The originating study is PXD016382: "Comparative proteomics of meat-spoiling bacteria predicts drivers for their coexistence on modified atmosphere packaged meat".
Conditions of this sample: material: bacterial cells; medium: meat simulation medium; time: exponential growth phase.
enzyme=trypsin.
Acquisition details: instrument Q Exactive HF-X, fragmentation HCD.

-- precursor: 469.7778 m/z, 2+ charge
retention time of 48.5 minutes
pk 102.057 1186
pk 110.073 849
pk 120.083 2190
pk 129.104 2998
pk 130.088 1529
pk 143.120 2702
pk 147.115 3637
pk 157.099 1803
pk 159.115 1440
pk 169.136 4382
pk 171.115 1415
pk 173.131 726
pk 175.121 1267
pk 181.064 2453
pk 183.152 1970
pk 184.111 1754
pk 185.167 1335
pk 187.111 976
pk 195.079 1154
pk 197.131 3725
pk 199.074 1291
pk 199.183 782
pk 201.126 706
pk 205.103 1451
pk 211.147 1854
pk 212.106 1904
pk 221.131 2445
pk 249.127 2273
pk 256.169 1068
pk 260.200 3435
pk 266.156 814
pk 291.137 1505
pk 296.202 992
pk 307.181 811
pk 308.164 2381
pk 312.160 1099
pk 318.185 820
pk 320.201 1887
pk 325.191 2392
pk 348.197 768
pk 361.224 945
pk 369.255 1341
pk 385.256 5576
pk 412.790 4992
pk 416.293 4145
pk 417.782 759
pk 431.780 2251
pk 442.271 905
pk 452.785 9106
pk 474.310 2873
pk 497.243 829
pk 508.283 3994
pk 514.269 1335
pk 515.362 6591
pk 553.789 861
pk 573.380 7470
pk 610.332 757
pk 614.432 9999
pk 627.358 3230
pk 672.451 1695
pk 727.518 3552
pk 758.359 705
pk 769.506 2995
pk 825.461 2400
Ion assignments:
y1 +K 147.115
y4 +PTY 508.283
y7 +GFI 825.461
b2 +IG 171.115
b3 +F 318.185
y1-18 129.104
y1-17 130.088
a2 143.120
imm(F) 120.083
Possible peptides:
#1 IGFIPTYK, very likely, 90%
Formula: C47H71N9O11 | Calculated mass: 937.5273 Da | Share of listed intensity explained: 15% | Cleavages seen: 5 of 7 | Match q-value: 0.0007 | From protein: UDP-N-acetylglucosamine 4-epimerase (CKN69_01945, A0A2R7ZYY4) | Residues: 268-275 | Organism: Carnobacterium divergens | Measured neutral mass: 937.541 Da | Order not fixed by the main ion series: P5-Y7
Likely also present: GIPVVLVSR, charge 2, m/z 470.31; its peaks: y1 175.121, y3 361.224, y4 474.310, y5 573.380, y6 672.451, y7 769.506